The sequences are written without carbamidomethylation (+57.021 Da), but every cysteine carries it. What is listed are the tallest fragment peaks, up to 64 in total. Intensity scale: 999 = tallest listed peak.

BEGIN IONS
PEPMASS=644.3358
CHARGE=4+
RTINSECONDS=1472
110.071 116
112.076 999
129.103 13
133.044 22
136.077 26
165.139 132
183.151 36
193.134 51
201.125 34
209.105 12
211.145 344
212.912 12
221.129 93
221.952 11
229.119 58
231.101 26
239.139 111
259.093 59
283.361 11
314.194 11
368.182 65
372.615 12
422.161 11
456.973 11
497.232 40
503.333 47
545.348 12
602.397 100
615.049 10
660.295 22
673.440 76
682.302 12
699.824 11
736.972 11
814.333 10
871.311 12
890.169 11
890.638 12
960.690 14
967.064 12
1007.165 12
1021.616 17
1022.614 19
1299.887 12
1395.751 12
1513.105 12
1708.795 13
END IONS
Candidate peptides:
1. (+42.01)-PVEEYANCHLARAPNHAVVTRK [strong, 90%]
Modified residues: acetylation on the N-terminus | Formula: C111H176N36O33S | Explained intensity: 82% | Bond coverage: 7 of 21 | Taxon: Homo sapiens | Order not fixed by the main ion series: P1-V2, A6-H16, V19-K22
Interpreted peaks:
  110.071 imm H
  112.076 a1
  129.103 y1-H2O
  133.044 imm C(cam)
  136.077 imm Y
  201.125 VT internal
  209.105 HA internal
  211.145 a2
  221.129 b2-H2O
  229.119 VE internal
  231.101 EE-CO internal
  239.139 b2
  259.093 EE internal
  368.182 b3
  422.161 EEY internal
  497.232 b4
  503.333 y4
  602.397 y5
  660.295 b5
  673.440 y6

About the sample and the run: The specimen is from Homo sapiens. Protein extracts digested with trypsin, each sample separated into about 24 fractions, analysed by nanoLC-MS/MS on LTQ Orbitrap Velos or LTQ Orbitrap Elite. The digesting enzyme was trypsin. Method used for fragmentation: HCD.